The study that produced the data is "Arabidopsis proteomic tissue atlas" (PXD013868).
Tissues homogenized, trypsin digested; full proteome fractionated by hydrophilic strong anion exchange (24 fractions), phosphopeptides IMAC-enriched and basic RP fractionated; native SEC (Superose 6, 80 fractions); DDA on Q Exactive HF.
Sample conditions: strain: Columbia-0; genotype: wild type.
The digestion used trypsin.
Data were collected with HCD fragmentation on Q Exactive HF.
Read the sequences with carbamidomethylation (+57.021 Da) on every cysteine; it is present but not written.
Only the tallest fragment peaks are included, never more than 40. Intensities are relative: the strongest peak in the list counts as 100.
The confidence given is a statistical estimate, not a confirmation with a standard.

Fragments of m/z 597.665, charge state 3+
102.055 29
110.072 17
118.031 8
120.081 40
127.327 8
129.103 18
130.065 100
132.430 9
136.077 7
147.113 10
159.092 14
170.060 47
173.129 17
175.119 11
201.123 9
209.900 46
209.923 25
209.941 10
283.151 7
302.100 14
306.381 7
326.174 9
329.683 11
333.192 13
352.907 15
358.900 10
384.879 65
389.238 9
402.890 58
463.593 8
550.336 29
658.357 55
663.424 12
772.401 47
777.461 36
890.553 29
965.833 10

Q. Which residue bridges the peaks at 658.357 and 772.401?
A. The two peaks differ by 114.044; this matches asparagine (N), residue mass 114.043.

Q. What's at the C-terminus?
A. Lysine, i.e. K.

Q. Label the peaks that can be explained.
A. 147.113: y1, 333.192: y2, 658.357: y5, 329.683: y5 2+, 772.401: y6, 201.123: b2, 550.336: b5, 663.424: b6, 777.461: b7, 389.238: b7 2+, 890.553: b8, 129.103: y1-H2O, 173.129: a2, 326.174: int PDL, 102.055: E immonium, 110.072: H immonium, 159.092: W immonium

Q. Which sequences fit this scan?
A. SLIHVLNLENPDLWK
Estimated confidence: secure, 99%

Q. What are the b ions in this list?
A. b2, b5, b6, b7 and b8.

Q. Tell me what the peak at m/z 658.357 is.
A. The identity of the m/z 658.357 peak is y5: the last 5 residues (PDLWK), charge 1+.

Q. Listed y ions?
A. y1, y2, y5 and y6.